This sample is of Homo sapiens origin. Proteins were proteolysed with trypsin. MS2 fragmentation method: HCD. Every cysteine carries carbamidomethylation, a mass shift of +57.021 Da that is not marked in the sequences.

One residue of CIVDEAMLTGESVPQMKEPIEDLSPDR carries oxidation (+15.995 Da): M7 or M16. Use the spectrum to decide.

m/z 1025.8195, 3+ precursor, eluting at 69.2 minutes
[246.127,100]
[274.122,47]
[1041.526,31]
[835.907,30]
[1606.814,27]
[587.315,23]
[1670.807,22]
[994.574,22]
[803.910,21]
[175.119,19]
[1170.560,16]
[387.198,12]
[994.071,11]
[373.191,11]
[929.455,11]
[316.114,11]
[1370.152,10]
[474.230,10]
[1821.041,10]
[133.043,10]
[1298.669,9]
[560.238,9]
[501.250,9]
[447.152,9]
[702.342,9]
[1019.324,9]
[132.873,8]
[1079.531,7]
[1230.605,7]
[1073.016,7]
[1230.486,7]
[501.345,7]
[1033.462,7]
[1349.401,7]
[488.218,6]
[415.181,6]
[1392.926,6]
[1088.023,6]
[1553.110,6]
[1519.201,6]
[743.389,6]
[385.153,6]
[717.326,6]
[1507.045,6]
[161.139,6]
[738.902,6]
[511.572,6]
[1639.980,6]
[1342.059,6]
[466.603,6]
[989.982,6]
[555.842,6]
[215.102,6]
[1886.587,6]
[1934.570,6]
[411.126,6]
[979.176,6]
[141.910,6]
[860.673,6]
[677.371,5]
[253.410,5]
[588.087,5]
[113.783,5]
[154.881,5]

The ions y14^2+ at 835.907, b9 at 1033.462 and y14 at 1670.807 fit M16 and not M7. M16 bears the modification, and the peptide is CIVDEAMLTGESVPQM(ox)KEPIEDLSPDR.

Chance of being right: 0.99
Fragment matches: 133.043 = a1; 175.119 = y1; 215.102 = VD internal; 246.127 = a2; 274.122 = b2; 316.114 = DEA internal; 373.191 = b3; 387.198 = y3; 415.181 = VDEA internal; 447.152 = DEAM internal; 474.230 = y4; 488.218 = b4; 501.250 = PQM(ox)K internal; 587.315 = y5; 702.342 = y6; 803.910 = y14-64^2+; 835.907 = y14^2+; 1033.462 = b9; 1041.526 = y9; 1170.560 = y10; 1298.669 = y11; 1606.814 = y14-64; 1670.807 = y14